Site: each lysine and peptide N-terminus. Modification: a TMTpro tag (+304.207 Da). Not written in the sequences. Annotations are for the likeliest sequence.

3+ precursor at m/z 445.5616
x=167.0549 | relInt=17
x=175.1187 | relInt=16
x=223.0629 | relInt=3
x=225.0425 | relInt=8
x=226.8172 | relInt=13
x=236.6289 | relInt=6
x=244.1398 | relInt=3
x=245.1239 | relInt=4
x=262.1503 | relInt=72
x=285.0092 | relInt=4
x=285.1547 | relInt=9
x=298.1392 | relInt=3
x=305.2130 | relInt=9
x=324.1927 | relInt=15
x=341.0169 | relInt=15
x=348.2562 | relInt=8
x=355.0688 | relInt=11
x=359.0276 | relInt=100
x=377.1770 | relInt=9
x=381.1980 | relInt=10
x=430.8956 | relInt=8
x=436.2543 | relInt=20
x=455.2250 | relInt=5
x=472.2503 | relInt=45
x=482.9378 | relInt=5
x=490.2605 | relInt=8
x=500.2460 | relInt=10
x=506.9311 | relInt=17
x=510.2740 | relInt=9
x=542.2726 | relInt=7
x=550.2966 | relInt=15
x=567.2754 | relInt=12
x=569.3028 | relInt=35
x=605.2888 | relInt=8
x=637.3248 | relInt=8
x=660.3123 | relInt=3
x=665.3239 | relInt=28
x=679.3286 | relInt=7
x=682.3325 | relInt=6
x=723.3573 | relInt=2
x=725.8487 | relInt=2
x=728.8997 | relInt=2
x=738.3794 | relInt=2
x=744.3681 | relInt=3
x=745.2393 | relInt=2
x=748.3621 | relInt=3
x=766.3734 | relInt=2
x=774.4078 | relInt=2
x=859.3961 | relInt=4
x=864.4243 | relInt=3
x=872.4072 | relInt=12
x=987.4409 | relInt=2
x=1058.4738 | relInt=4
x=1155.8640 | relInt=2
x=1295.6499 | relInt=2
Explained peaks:
* 472.2503 = y4
* 569.3028 = y5
* 665.3239 = b3
* 436.2543 = b1
* 175.1187 = y1
* 550.2966 = b2
* 305.2130 = whole tag
* 285.1547 = y5^2+
* 637.3248 = a3
* 236.6289 = y4^2+
* 455.2250 = y4-NH3
* 748.3621 = b4-H2O
* 298.1392 = int PAE
* 766.3734 = b4
* 738.3794 = a4
Proposed peptides:
1) MNDTPPAER, 99%
Modified residues: only the fixed ones | Elemental formula: C49[13C]7H92N14[15N]2O19S | Precursor mass error: +0.7 ppm | Cleavages seen: 6 of 8 | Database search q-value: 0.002 | Observed mass: 1333.663 Da

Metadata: Peptides were produced with trypsin as the protease. Measured on Orbitrap Fusion Lumos.